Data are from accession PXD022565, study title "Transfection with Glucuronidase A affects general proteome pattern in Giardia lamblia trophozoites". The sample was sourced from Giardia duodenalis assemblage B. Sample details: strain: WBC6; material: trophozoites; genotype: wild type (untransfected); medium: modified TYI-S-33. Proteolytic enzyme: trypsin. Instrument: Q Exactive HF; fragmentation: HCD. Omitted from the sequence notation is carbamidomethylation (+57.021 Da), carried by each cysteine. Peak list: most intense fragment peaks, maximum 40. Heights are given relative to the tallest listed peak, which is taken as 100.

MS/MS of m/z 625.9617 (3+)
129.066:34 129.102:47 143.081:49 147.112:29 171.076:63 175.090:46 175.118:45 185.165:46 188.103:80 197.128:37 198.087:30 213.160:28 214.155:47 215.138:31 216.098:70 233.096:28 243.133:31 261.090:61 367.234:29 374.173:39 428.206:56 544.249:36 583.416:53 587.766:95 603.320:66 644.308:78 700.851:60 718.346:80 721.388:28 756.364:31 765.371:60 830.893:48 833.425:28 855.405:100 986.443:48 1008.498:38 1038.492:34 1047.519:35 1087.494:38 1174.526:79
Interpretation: NTMELLSTMHDSNQVR
Est. probability: 99%
Other possibilities: -
Error: +1.0 ppm
Explained intensity: 66%
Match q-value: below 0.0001
Precursor neutral mass: 1874.863 Da
Peak annotations:
175.118	y1
188.103	a2
198.087	b2-H2O
215.138	int EL-CO
216.098	b2
233.096	int TM
243.133	int EL
261.090	int ME
374.173	int MEL
428.206	y7++
544.249	y9++
587.766	y10++
603.320	y5
644.308	y11++
700.851	y12++
718.346	y6
756.364	y13-H2O++
765.371	y13++
830.893	y14++
855.405	y7
986.443	y8
1087.494	y9
1174.526	y10